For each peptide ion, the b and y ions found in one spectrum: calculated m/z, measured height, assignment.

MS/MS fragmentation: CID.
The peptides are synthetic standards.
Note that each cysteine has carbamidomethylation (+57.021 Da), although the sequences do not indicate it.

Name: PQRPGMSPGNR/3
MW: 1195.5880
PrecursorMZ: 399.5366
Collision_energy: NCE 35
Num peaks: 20
175.119 10 y1+
222.122 43 y4++
226.119 7 b2+
265.638 10 y5++
268.651 3 b5++
334.171 27 b6++
346.183 33 y3+
359.669 3 y7++
377.687 100 b7++
382.220 87 b3+
426.213 7 b8++
443.236 93 y4+
454.724 7 b9++
486.246 73 y9++
511.745 7 b10++
530.268 23 y5+
536.294 3 b5+
550.275 90 y10++
667.334 10 b6+
754.366 10 b7+

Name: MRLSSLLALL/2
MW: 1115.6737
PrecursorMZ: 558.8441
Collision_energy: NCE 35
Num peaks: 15
245.186 12 y2+
288.149 2 b2+
316.223 3 y3+
401.233 4 b3+
429.307 3 y4+
436.755 26 b8++
488.265 6 b4+
493.297 100 b9++
542.391 3 y5+
575.297 1 b5+
688.381 4 b6+
801.465 14 b7+
829.539 3 y8+
872.502 34 b8+
985.640 12 y9+

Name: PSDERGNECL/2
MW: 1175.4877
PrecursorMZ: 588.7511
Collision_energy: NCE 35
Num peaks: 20
185.092 4 b2+
292.133 24 y2+
293.135 2 b5++
300.119 16 b3+
378.667 3 b7++
421.175 4 y3+
429.162 8 b4+
443.188 15 b8++
496.709 3 y8++
523.204 100 b9++
535.218 2 y4+
540.225 3 y9++
642.284 3 b6+
748.341 10 y6+
756.327 17 b7+
877.383 27 y7+
885.370 49 b8+
992.410 20 y8+
1045.400 2 b9+
1079.442 19 y9+

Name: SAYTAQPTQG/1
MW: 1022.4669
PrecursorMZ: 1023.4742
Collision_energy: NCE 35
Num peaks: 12
305.146 3 y3+
402.198 100 y4+
423.187 11 b4+
494.225 19 b5+
530.257 32 y5+
601.294 5 y6+
622.283 62 b6+
702.342 14 y7+
719.336 4 b7+
820.384 21 b8+
865.405 27 y8+
948.442 87 b9+

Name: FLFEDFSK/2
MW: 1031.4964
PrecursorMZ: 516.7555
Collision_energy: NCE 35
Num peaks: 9
234.145 4 y2+
261.160 33 b2+
381.213 2 y3+
386.679 4 y6++
408.228 4 b3+
496.240 4 y4+
625.283 11 y5+
772.351 100 y6+
885.435 3 y7+

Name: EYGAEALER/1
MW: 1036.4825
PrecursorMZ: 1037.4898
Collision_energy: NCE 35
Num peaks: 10
417.246 2 y3+
488.283 51 y4+
550.214 2 b5+
617.325 2 y5+
621.251 3 b6+
688.362 5 y6+
734.336 6 b7+
745.384 14 y7+
863.378 4 b8+
908.447 100 y8+

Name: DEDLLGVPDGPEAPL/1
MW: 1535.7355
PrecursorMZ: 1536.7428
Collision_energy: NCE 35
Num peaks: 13
583.309 2 y6+
742.362 4 b7+
795.388 100 y8+
894.457 3 y9+
951.478 9 y10+
1011.463 2 b10+
1064.562 3 y11+
1177.646 2 y12+
1237.558 3 b12+
1292.673 2 y13+
1308.595 42 b13+
1405.648 4 b14+
1421.716 3 y14+

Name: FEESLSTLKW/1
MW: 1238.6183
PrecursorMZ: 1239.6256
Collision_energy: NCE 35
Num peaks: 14
406.161 63 b3+
446.276 22 y3+
493.193 15 b4+
547.324 37 y4+
606.277 56 b5+
634.356 85 y5+
693.309 29 b6+
747.440 34 y6+
794.357 54 b7+
834.472 88 y7+
907.441 93 b8+
963.515 100 y8+
1035.536 85 b9+
1092.557 20 y9+

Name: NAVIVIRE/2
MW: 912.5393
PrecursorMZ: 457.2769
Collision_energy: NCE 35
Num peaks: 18
148.060 5 y1+
186.087 10 b2+
258.661 1 y4++
285.156 59 b3+
304.162 7 y2+
315.203 1 y5++
364.737 3 y6++
383.750 12 b7++
398.240 23 b4+
400.255 2 y7++
417.246 10 y3+
497.308 8 b5+
516.314 34 y4+
610.392 6 b6+
629.398 100 y5+
728.466 30 y6+
766.493 13 b7+
799.504 1 y7+